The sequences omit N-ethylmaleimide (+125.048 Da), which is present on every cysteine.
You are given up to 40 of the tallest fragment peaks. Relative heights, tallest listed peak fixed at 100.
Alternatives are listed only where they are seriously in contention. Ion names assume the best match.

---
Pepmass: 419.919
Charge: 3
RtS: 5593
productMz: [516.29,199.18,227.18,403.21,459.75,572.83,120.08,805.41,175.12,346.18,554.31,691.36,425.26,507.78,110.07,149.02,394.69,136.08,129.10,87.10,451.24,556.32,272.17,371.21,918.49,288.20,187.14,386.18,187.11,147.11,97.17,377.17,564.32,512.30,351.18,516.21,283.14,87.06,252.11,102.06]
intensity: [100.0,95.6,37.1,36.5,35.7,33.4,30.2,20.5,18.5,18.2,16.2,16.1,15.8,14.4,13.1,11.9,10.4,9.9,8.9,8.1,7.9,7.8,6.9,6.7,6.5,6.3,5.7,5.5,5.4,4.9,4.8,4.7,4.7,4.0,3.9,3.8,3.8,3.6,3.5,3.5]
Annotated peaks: 175.12 y(1)+ | 288.20 y(2)+ | 425.26 y(3)+ | 554.31 y(4)+ | 691.36 y(5)+ | 346.18 y(5)++ | 805.41 y(6)+ | 403.21 y(6)++ | 918.49 y(7)+ | 459.75 y(7)++ | 516.29 y(8)++ | 572.83 y(9)++ | 227.18 b(2)+ | 394.69 y(6)-NH3++ | 451.24 y(7)-NH3++ | 507.78 y(8)-NH3++ | 564.32 y(9)-NH3++ | 199.18 a(2)+ | 252.11 internal NH | 87.06 imm N | 102.06 imm E | 110.07 imm H
Likeliest peptide: LLLLNHEHLR, firm, 99%
Mods: none; Calculated monoisotopic mass: 1256.7353 Da; Share of listed intensity explained: 79%; Neutral mass: 1256.735 Da; Order not fixed by the main ion series: none

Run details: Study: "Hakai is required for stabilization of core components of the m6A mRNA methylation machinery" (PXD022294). Organism: Drosophila melanogaster. Conditions of this sample: strain: S2R+; material: cells; genotype: control knockdown (lacZ dsRNA). Digested with trypsin. Acquired on Q Exactive Plus with HCD.